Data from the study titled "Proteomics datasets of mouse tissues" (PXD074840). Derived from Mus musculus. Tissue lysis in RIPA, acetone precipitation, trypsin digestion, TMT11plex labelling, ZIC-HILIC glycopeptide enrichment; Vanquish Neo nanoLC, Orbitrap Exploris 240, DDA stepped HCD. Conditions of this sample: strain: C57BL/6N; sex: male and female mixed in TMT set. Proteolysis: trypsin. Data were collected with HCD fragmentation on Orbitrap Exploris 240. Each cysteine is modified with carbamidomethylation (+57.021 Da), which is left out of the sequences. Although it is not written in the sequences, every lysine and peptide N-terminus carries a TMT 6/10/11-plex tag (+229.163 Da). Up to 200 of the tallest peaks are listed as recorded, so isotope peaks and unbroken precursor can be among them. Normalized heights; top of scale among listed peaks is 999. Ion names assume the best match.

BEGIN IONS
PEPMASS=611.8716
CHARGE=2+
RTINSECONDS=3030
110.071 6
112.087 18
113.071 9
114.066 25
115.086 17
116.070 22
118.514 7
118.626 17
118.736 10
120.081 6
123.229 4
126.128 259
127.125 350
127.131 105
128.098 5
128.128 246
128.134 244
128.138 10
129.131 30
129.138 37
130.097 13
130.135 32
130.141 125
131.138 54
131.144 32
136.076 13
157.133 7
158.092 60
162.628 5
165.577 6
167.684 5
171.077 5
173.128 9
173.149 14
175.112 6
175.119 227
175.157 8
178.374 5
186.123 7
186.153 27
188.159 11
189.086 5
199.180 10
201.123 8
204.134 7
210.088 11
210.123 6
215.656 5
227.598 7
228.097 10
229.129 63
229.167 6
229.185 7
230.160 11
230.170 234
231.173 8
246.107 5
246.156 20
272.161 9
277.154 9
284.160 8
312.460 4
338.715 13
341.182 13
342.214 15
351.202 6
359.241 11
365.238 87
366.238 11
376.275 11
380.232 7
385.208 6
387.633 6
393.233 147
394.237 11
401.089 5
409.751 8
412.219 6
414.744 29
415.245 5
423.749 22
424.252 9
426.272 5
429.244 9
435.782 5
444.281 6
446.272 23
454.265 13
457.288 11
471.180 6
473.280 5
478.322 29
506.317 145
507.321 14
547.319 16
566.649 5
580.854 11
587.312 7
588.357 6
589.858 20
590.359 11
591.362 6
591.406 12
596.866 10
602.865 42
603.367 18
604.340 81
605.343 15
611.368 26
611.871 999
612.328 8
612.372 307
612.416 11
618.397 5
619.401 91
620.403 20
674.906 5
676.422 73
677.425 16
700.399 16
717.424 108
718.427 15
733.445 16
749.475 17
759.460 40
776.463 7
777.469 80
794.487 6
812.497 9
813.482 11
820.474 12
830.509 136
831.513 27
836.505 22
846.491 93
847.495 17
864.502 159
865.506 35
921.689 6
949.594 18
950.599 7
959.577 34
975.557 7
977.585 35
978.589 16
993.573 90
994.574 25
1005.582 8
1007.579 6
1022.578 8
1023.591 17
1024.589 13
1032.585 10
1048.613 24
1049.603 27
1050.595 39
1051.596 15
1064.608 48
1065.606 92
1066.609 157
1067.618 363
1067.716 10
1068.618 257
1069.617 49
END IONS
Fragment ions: 175.119 = y1 +R | 246.156 = y2 +A | 359.241 = y3 +L | 446.272 = y4 +S | 547.319 = y5 +T | 604.340 = y6 +G | 717.424 = y7 +L | 830.509 = y8 +L | 393.233 = b1 +Y | 506.317 = b2 +L | 619.401 = b3 +L | 676.422 = b4 +G | 777.469 = b5 +T | 864.502 = b6 +S | 977.585 = b7 +L | 1048.613 = b8 +A | 158.092 = y1-NH3 | 229.129 = y2-NH3 | 342.214 = y3-NH3 | 429.244 = y4-NH3 | 587.312 = y6-NH3 | 700.399 = y7-NH3 | 812.497 = y8-H2O | 813.482 = y8-NH3 | 759.460 = b5-H2O | 846.491 = b6-H2O | 959.577 = b7-H2O | 365.238 = a1 | 478.322 = a2 | 591.406 = a3 | 749.475 = a5 | 836.505 = a6 | 949.594 = a7 | 602.865 = precursor-H2O++ | 611.871 = precursor++ | 171.077 = internal TS-H2O | 173.128 = internal SL-CO | 189.086 = internal TS | 201.123 = internal SL | 228.097 = internal GTS-H2O | 246.107 = internal GTS | 272.161 = internal LGT | 112.087 = imm R-NH3 | 136.076 = imm Y | 230.170 = tag ion | 126.128 = reporter | 127.125 = reporter | 127.131 = reporter | 128.128 = reporter | 128.134 = reporter | 128.138 = reporter | 129.131 = reporter | 129.138 = reporter | 130.135 = reporter | 130.141 = reporter | 131.138 = reporter | 131.144 = reporter | 231.173 = tag ion 13C | 366.238 = a1 13C | 394.237 = b1 13C | 507.321 = b2 13C | 603.367 = precursor-H2O++ 13C | 605.343 = y6 13C | 612.372 = precursor++ 13C | 620.403 = b3 13C | 677.425 = b4 13C | 718.427 = y7 13C | 831.513 = y8 13C | 847.495 = b6-H2O 13C | 865.506 = b6 13C | 950.599 = a7 13C | 978.589 = b7 13C
Putative peptide: YLLGTSLAR
P(correct): 0.99
Competing matches: none close
Modifications: only the fixed ones
Elemental formula: C53[13C]4H96N13[15N]O15
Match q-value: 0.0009
From protein: Argininosuccinate synthase (Ass1, P16460)
Location: 87-95
Taxon: Mus musculus
Measured neutral mass: 1221.729 Da
Order taken from the database: none